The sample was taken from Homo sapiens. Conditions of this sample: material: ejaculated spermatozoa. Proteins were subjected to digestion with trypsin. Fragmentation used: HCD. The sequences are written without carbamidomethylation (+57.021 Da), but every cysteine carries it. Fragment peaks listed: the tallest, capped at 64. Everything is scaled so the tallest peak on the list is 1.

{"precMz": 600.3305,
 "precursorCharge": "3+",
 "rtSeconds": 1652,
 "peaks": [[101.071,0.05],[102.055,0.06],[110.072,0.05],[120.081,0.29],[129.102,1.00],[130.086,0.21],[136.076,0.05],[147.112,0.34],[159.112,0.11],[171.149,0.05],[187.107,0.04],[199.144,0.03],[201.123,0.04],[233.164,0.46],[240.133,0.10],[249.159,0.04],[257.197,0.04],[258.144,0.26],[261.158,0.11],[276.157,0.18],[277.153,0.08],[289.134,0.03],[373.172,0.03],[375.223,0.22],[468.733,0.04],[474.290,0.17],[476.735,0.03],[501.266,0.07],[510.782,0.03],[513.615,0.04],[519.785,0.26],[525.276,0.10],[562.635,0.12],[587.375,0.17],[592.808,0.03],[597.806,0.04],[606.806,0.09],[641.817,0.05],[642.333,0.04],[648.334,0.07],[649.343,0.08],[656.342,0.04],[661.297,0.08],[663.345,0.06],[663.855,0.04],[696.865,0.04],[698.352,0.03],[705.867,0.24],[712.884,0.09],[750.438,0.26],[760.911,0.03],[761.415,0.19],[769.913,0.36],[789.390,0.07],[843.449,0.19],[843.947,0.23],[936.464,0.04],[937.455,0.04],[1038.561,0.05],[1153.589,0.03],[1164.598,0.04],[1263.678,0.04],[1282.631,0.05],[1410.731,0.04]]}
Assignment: IFKKEDCKYIVVEK
Confidence: 99%
Alternative assignments: none found
Modifications: only the fixed ones
Monoisotopic mass: 1797.9699 Da
Precursor mass error: -0.1 ppm
Share of listed intensity explained: 86%
Backbone bonds with an ion: 12 of 13
Explained peaks:
102.055,imm. E
120.081,imm. F
129.102,y1-H2O
130.086,y1-NH3
136.076,imm. Y
147.112,y1
171.149,internal VV-CO
199.144,internal VV
233.164,a2
249.159,internal YI-CO
257.197,internal KK
258.144,y2-H2O
261.158,b2
276.157,y2
277.153,internal YI
289.134,internal CK
373.172,internal KED
375.223,y3
474.290,y4
501.266,internal KKED
510.782,y8-H2O^2
513.615,y12^3
519.785,y8^2
525.276,b8^2
562.635,y13^3
587.375,y5
597.806,b9-H2O^2
606.806,b9^2
641.817,y10^2
663.345,b10^2
696.865,y11-H2O^2
705.867,y11^2
712.884,b11^2
750.438,y6
760.911,y12-H2O^2
761.415,b6
769.913,y12^2
843.449,y13^2
843.947,y13^2 13C
1038.561,y8
1153.589,y9
1282.631,y10
1410.731,y11